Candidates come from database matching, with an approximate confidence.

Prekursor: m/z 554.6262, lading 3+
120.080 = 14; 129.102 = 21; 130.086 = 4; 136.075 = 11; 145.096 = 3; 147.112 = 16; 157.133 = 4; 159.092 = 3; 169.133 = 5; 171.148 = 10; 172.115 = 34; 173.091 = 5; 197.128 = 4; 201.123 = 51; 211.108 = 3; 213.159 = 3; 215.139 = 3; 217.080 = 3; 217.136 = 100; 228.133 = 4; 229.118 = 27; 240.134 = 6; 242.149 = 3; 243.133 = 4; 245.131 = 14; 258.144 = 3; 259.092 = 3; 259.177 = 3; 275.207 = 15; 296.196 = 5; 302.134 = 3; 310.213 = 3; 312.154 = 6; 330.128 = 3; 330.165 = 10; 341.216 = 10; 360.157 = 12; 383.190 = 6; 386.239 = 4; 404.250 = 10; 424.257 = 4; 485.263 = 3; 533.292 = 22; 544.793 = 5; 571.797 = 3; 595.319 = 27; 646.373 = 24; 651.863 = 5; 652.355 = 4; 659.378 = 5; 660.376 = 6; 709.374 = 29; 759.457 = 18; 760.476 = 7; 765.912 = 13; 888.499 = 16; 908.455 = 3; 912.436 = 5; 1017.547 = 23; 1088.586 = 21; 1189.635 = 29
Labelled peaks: 129.102 y1-H2O; 130.086 y1-NH3; 145.096 int(TA-CO); 147.112 y1; 173.091 int(TA); 197.128 int(IT-H2O); 201.123 int(LD-CO); 215.139 int(IT); 217.136 a2; 229.118 int(LD); 243.133 int(EL); 245.131 b2; 258.144 y4-H2O++; 259.092 int(EE); 275.207 y2; 302.134 int(TAE); 312.154 int(DIT-H2O); 330.128 int(AEE); 330.165 int(DIT); 360.157 b3; 386.239 y3-H2O; 404.250 y3; 533.292 y4; 544.793 y9++; 595.319 y10++; 646.373 y5; 651.863 y11++; 709.374 y12++; 759.457 y6; 765.912 y13++; 888.499 y7; 1017.547 y8; 1088.586 y9; 1189.635 y10
Matches:
- MLDITAEELLEEKK (almost certain)
Molecular formula: C72H124N16O26S; Precursor mass error: -1.5 ppm; Intensity explained: 76%; Cleavages seen: 13 of 13; Precursor neutral mass: 1660.857 Da

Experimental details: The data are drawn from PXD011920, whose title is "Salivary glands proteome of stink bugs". Experimental condition: material: salivary glands (mature females); extract: soluble protein, trypsin digest. Cleavage enzyme: trypsin. The mass spectrometer used for acquisition was Q Exactive Plus.